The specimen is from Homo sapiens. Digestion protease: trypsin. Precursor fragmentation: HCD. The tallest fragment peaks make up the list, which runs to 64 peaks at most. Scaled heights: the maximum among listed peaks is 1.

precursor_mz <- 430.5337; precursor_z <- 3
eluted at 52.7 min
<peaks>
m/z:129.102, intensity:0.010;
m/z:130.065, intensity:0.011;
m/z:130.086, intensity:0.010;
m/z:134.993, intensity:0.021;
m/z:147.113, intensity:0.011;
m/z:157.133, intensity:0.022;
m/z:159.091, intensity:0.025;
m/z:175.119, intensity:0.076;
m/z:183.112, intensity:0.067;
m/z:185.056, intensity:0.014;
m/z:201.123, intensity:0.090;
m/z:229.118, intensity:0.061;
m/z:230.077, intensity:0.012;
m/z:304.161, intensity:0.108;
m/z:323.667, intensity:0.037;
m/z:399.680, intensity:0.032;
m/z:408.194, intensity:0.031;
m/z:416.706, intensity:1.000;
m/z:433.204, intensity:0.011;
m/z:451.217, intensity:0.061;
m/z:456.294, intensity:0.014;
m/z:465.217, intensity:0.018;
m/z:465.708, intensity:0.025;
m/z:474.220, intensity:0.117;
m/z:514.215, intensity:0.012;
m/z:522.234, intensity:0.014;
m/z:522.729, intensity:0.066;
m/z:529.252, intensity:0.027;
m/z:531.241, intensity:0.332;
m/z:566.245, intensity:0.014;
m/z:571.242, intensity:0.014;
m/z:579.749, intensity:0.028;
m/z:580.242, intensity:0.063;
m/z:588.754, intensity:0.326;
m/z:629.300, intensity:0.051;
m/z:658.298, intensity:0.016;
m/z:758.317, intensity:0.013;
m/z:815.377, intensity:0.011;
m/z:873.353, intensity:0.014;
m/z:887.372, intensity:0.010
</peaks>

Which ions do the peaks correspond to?
y1 +R (175.119), y2 +E (304.161), y3 +E (433.204), y5^2 +GR (323.667), y6^2 +W (416.706), y7^2 +N(deam) (474.220), y8^2 +N (531.241), y9^2 +D (588.754), b2 +LD (229.118), y5-17 (629.300), y6-17 (815.377), y6-17^2 (408.194), y7-18^2 (465.217), y7-17^2 (465.708), y8-18^2 (522.234), y8-17^2 (522.729), y9-18^2 (579.749), y9-17^2 (580.242), a2 (201.123), int DN (230.077), int WGRE (529.252), W immonium (159.091)

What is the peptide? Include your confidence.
{"LDNN(deam)WGREER": "confident"}

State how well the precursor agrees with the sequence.
The error is -0.3 ppm, given a calculated m/z of 430.5338.

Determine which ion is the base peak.
m/z 416.706 represents y6^2, namely the last 6 residues (WGREER), charge 2+.

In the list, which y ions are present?
y1, y2, y3, y5, y6, y7, y8 and y9.